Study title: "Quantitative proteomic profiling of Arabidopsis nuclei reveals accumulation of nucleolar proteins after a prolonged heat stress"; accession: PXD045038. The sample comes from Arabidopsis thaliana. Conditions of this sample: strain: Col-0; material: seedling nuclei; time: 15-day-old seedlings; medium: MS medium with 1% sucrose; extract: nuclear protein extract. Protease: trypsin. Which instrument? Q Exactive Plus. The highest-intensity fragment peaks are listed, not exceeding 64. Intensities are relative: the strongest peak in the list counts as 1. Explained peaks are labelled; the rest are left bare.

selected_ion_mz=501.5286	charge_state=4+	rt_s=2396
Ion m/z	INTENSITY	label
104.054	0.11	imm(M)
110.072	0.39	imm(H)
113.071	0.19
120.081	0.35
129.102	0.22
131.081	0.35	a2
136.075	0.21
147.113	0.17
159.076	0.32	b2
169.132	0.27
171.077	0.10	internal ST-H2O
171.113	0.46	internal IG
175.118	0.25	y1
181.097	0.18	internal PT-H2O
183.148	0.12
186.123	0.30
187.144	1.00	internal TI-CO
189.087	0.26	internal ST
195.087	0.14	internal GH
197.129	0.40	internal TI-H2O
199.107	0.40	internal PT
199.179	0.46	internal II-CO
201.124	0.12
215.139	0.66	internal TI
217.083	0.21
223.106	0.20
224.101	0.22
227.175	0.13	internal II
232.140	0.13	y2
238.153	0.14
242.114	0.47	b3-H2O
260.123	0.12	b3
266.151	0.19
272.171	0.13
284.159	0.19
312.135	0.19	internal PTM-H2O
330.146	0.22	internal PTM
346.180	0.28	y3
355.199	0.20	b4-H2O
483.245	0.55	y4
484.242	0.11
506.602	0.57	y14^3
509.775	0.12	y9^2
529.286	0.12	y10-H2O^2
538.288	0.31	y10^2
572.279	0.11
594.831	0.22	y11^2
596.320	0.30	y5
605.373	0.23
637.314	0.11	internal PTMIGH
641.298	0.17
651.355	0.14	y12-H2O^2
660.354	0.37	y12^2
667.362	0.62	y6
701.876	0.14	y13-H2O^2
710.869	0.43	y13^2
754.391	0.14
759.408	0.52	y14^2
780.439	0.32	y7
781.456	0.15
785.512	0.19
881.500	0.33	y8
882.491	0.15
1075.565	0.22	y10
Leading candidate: ASTIIPTMIGHTIAIHNGR
Probability: 0.99
Modifications: none
Monoisotopic mass: 2002.0782 Da
Precursor error: +3.5 ppm
Share of listed intensity explained: 74%
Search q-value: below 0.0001
Residues the ladder does not order: A1-S2